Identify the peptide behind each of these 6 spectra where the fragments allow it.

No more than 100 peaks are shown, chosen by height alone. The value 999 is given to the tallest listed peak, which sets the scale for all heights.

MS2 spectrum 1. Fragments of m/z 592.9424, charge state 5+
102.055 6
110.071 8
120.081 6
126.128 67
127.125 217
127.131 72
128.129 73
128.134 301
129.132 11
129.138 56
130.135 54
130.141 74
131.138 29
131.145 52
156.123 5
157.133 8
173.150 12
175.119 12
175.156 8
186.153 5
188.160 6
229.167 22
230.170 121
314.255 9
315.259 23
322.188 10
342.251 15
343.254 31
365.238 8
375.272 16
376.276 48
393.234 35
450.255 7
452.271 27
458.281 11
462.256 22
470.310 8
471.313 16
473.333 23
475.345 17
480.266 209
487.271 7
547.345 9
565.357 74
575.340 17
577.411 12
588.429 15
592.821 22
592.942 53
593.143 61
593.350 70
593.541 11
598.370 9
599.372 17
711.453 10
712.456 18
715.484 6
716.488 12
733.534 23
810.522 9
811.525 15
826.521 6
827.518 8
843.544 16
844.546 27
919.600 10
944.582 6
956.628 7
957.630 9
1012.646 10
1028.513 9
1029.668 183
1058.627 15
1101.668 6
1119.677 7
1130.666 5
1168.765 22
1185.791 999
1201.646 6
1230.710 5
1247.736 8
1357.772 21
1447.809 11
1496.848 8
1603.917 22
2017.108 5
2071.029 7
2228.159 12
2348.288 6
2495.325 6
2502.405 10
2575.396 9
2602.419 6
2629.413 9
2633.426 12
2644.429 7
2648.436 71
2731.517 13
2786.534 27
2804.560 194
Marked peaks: y1 +K[TMT6plex] (376.276), y2 +K[TMT6plex] (733.534), y4 +AD (919.600), y6 +AE (1119.677), y7 +Q (1247.736), y9 +AE (1447.809), y10 +R (1603.917), y14 (2017.108), b1 +[TMT6plex]-L (343.254), b2 +D (458.281), b4 +K[TMT6plex]E (944.582), b5 +N (1058.627), b8 +AID (1357.772), b16 (2228.159), y6-H2O (1101.668), y7-NH3 (1230.710), b9-NH3 (1496.848), a1 (315.259), p(5+) (592.942), imm. E (102.055), tag ion (230.170), tag reporter (126.128), tag reporter (127.125), tag reporter (127.131), tag reporter (128.129), tag reporter (128.134), tag reporter (129.132), tag reporter (129.138), tag reporter (130.135), tag reporter (130.141), tag reporter (131.138), tag reporter (131.145), p(5+) M+1 (593.143)
Peptide call: [TMT6plex]-LDK[TMT6plex]ENAIDRAEQAEADK[TMT6plex]K[TMT6plex]
Est. probability: 75%
Close rivals: [TMT6plex]-LDK[TMT6plex]ENALDRAEQAEADK[TMT6plex]K[TMT6plex], probability 15%
These differ only by I and L, which have the same mass.

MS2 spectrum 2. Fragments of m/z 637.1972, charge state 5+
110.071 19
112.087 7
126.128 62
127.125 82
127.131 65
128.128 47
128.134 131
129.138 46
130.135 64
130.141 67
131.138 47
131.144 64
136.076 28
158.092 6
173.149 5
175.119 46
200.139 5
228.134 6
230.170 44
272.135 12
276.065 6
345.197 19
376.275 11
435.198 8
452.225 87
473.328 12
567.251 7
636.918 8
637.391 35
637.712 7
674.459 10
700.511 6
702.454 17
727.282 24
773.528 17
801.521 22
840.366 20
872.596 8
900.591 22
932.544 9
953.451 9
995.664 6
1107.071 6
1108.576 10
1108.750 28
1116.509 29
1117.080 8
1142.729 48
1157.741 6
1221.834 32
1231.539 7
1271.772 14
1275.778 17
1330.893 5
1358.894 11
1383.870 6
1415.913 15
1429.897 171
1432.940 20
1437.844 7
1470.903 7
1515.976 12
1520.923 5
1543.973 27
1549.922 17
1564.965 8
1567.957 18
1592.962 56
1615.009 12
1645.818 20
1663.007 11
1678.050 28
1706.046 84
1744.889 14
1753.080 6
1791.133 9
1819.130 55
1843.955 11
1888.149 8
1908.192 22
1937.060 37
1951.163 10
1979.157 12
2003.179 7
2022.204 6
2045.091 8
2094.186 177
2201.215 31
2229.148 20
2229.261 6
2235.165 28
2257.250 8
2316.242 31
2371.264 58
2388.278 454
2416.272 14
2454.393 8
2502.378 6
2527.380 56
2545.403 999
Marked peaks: y1 +K[TMT6plex] (376.275), y2 +P (473.328), y6 (1142.729), y9 +AGL (1383.870), y10 +S (1470.903), y11 +P (1567.957), b2 +[TMT6plex]-LK[TMT6plex] (700.511), b5 +PPT (995.664), b6 +L (1108.750), b7 +I (1221.834), b8 +H (1358.894), b9 +G (1415.913), b10 +Q (1543.973), b11 +A (1615.009), a8 (1330.893), a10 (1515.976), imm. H (110.071), tag ion (230.170), tag reporter (126.128), tag reporter (127.125), tag reporter (127.131), tag reporter (128.128), tag reporter (128.134), tag reporter (129.138), tag reporter (130.135), tag reporter (130.141), tag reporter (131.138), tag reporter (131.144)
Peptide call: [TMT6plex]-LK[TMT6plex]PPTLIHGQAPSAGLPSQK[TMT6plex]PK[TMT6plex]
Est. probability: 90%
Close rivals: -
Formula: C135[13C]16H253N33[15N]4O36 | Precursor mass error: -0.8 ppm | Intensity explained: 24%

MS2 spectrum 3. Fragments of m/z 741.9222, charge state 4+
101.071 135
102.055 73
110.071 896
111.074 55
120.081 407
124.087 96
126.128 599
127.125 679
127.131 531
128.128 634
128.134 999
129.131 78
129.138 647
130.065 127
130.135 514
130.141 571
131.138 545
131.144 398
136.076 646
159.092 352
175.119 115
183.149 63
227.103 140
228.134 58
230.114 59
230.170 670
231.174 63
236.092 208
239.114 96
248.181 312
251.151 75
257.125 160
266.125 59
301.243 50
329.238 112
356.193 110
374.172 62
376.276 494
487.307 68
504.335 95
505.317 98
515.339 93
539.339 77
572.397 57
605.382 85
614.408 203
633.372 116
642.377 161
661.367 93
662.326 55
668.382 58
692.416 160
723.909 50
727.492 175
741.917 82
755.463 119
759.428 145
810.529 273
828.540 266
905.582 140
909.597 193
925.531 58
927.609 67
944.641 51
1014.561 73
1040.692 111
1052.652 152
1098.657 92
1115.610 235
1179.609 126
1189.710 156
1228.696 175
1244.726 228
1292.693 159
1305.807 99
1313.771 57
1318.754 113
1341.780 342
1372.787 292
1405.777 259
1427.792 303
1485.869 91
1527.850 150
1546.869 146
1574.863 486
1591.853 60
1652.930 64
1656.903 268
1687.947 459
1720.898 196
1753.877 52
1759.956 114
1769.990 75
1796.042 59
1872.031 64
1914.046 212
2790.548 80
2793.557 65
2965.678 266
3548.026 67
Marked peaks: y1 +K[TMT6plex] (376.276), y2 +Q (504.335), y3 +T (605.382), y4 +S (692.416), b8 (1427.792), b9 +F (1574.863), b10 +L (1687.947), b12 +PE (1914.046), y2-NH3 (487.307), a9 (1546.869), internal PEF (374.172), imm. Q (101.071), imm. E (102.055), imm. F (120.081), imm. Y (136.076), tag ion (230.170), tag reporter (126.128), tag reporter (127.125), tag reporter (127.131), tag reporter (128.128), tag reporter (128.134), tag reporter (129.131), tag reporter (129.138), tag reporter (130.135), tag reporter (130.141), tag reporter (131.138), tag reporter (131.144), tag ion M+1 (231.174)
Peptide call: [TMT6plex]-LYGEK[TMT6plex]TYNFLPEFLVSTQK[TMT6plex]
Est. probability: 99%
Close rivals: -
Formula: C132[13C]12H221N26[15N]3O37 | Precursor mass error: -0.7 ppm | Intensity explained: 52%

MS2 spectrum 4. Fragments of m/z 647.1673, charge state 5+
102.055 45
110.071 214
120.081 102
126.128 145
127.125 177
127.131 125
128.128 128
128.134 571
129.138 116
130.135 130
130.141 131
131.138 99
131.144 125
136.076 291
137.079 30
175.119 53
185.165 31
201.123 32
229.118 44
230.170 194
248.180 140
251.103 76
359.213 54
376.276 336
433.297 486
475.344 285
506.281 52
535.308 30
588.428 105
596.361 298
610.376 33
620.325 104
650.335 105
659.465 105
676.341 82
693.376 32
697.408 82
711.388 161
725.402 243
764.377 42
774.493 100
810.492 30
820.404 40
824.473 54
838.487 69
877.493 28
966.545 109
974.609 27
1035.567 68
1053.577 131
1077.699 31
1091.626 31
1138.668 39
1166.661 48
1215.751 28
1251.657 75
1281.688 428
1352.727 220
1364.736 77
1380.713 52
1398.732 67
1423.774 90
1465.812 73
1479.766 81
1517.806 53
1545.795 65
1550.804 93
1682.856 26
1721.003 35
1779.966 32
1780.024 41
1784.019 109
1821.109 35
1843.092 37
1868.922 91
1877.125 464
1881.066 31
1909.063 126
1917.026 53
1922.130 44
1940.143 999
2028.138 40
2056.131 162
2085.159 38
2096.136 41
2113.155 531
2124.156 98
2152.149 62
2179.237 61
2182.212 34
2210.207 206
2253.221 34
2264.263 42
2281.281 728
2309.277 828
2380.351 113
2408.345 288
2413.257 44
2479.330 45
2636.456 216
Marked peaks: y1 +K[TMT6plex] (376.276), y2 +G (433.297), y3 +Y (596.361), y4 +D (711.388), y5 +I (824.473), b3 +[TMT6plex]-GTF (535.308), b4 +D (650.335), b5 +N (764.377), b10 (1780.024), b11 +E (1909.063), b12 +F (2056.131), b13 +G (2113.155), b14 +P (2210.207), b15 +V (2309.277), b16 +V (2408.345), b18 +ID (2636.456), y4-H2O (693.376), b13-NH3 (2096.136), a11 (1881.066), a12 (2028.138), a13 (2085.159), a14 (2182.212), a15 (2281.281), a16 (2380.351), imm. E (102.055), imm. F (120.081), imm. Y (136.076), tag ion (230.170), tag reporter (126.128), tag reporter (127.125), tag reporter (127.131), tag reporter (128.128), tag reporter (128.134), tag reporter (129.138), tag reporter (130.135), tag reporter (130.141), tag reporter (131.138), tag reporter (131.144), imm. Y M+1 (137.079)
Peptide call: [TMT6plex]-GTFDNAETK[TMT6plex]K[TMT6plex]EFGPVVIDYGK[TMT6plex]
Est. probability: 99%
Close rivals: -
Formula: C137[13C]16H239N29[15N]4O42 | Precursor mass error: +0.1 ppm | Intensity explained: 54%

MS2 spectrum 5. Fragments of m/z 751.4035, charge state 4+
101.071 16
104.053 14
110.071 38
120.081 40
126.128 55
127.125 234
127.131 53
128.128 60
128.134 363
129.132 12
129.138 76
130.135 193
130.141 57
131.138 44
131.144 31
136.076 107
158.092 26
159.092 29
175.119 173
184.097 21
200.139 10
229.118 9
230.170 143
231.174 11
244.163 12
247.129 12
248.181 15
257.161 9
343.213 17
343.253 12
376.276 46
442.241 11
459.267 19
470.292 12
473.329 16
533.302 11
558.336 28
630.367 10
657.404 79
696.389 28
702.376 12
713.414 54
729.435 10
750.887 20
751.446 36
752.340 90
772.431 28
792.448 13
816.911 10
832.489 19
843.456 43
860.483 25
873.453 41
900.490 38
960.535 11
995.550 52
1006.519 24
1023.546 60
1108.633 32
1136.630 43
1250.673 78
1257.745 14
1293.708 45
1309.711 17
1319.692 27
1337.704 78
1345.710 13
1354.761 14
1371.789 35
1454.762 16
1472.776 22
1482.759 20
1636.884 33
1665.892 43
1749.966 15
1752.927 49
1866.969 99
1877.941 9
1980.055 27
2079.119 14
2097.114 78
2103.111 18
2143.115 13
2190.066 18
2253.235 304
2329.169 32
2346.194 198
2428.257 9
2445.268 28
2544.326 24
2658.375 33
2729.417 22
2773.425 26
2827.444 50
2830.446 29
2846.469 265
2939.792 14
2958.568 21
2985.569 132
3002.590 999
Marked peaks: y1 +R (175.119), y4 +NAV (459.267), y5 +V (558.336), y6 +V (657.404), y7 +D (772.431), y8 +Q (900.490), y9 +K[TMT6plex] (1257.745), y10 +N (1371.789), y12 +YM (1665.892), y13 +S (1752.927), y14 +N (1866.969), y15 +L (1980.055), y16 +Y (2143.115), b2(2+) +[TMT6plex]-TR (244.163), b4 +PE (713.414), b5 +F (860.483), b6 +Y (1023.546), b7 +L (1136.630), b8 +N (1250.673), b9 +S (1337.704), b13 (2103.111), b15 +QD (2346.194), b16 +V (2445.268), b17 +V (2544.326), b18 +N (2658.375), b19 +A (2729.417), y1-NH3 (158.092), y2-NH3 (257.161), y4-NH3 (442.241), y10-NH3 (1354.761), b2-NH3 (470.292), b4-NH3 (696.389), b5-NH3 (843.456), b6-NH3 (1006.519), b9-H2O (1319.692), b10-H2O (1482.759), b15-NH3 (2329.169), b16-NH3 (2428.257), a5 (832.489), a6 (995.550), a7 (1108.633), a9 (1309.711), p (3002.590), imm. Q (101.071), imm. M (104.053), imm. F (120.081), imm. Y (136.076), tag ion (230.170), tag reporter (126.128), tag reporter (127.125), tag reporter (127.131), tag reporter (128.128), tag reporter (128.134), tag reporter (129.132), tag reporter (129.138), tag reporter (130.135), tag reporter (130.141), tag reporter (131.138), tag reporter (131.144), tag ion M+1 (231.174)
Peptide call: [TMT6plex]-TRPEFYLNSYMNK[TMT6plex]QDVVNAVR
Est. probability: 99%
Close rivals: -
Formula: C128[13C]8H214N34[15N]2O38S | Precursor mass error: -0.0 ppm | Intensity explained: 72%

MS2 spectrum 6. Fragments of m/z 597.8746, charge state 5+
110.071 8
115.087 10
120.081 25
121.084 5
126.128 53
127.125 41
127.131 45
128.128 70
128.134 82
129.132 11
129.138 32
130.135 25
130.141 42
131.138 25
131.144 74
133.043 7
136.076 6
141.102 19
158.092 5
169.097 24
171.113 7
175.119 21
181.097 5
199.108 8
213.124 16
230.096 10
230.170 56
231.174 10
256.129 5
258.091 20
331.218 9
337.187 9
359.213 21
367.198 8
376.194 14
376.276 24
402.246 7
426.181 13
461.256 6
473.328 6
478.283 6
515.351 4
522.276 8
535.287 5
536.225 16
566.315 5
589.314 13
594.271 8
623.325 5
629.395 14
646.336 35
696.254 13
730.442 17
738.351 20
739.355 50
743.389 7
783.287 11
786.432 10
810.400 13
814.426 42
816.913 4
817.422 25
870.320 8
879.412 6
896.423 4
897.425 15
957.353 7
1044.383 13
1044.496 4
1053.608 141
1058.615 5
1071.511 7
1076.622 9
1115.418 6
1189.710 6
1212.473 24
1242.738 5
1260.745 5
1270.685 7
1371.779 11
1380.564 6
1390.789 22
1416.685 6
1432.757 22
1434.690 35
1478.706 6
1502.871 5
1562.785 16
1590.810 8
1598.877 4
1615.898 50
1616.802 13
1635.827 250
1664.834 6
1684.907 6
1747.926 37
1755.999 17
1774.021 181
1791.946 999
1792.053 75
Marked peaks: y1 +R (175.119), y4 +GSG (376.194), y5 +C[Carbamidomethyl] (536.225), y6 +C[Carbamidomethyl] (696.254), y7 +S (783.287), y8 +S (870.320), y9 +S (957.353), y10 +S (1044.383), y11 +A (1115.418), y12 +P (1212.473), y14 +PA (1380.564), b3 +[TMT6plex]-GSS (461.256), b4 +Q (589.314), b5 +G (646.336), b6 +P (743.389), b7 +A (814.426), b9 +PC[Carbamidomethyl] (1071.511), y1-NH3 (158.092), a7 (786.432), p-H2O(5+) (594.271), imm. C(cam) (133.043), tag ion (230.170), tag reporter (126.128), tag reporter (127.125), tag reporter (127.131), tag reporter (128.128), tag reporter (128.134), tag reporter (129.132), tag reporter (129.138), tag reporter (130.135), tag reporter (130.141), tag reporter (131.138), tag reporter (131.144), tag ion M+1 (231.174)
Peptide call: [TMT6plex]-GSSQGPAPC[Carbamidomethyl]PAPAPTPAPASSSSC[Carbamidomethyl]C[Carbamidomethyl]GSGR
Est. probability: 90%
Close rivals: -
Formula: C117[13C]4H194N37[15N]O44S3 | Precursor mass error: -0.4 ppm | Intensity explained: 26%

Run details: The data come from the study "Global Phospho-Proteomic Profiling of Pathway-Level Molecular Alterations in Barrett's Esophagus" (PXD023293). The specimen is from Homo sapiens. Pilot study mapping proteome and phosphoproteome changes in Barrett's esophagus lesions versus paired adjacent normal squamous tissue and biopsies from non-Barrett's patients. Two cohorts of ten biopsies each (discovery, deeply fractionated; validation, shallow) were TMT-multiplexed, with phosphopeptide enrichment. Enzymatic digestion was performed using trypsin. Data acquired on Q Exactive HF-X. Fragment m/z values are singly charged equivalents where a charge could be assigned, and as recorded otherwise.